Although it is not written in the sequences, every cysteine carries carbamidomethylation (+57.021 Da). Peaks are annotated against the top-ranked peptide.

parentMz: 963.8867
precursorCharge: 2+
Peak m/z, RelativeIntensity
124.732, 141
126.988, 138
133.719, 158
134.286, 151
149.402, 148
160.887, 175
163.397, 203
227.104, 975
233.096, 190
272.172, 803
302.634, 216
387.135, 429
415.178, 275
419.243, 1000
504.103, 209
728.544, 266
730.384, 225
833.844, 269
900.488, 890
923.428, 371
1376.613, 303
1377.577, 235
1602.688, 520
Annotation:
| m/z | ion |
|---|---|
| 272.172 | y(2) |
| 419.243 | y(3) |
| 923.428 | y(7) |
| 833.844 | y(13)++ |
| 730.384 | y(6)-CH4SO |
| 1602.688 | y(13)-CH4SO |
| 233.096 | a(2) |
| 387.135 | int(PEC) |
Shortlist:
#1 EMPECNENEM[+15.9949]LDFPR (confidence 90%)
Calculated mass: 1925.7594 Da; Mass error: -0.3 ppm; Cleavages seen: 4 of 14; Taxon: Trichoplusia ni; Measured neutral mass: 1925.759 Da

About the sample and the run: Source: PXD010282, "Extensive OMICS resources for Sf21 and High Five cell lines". The study's record names Spodoptera frugiperda and Trichoplusia ni. enzyme=trypsin. Charge deconvolution was applied to those fragments whose charge was readable.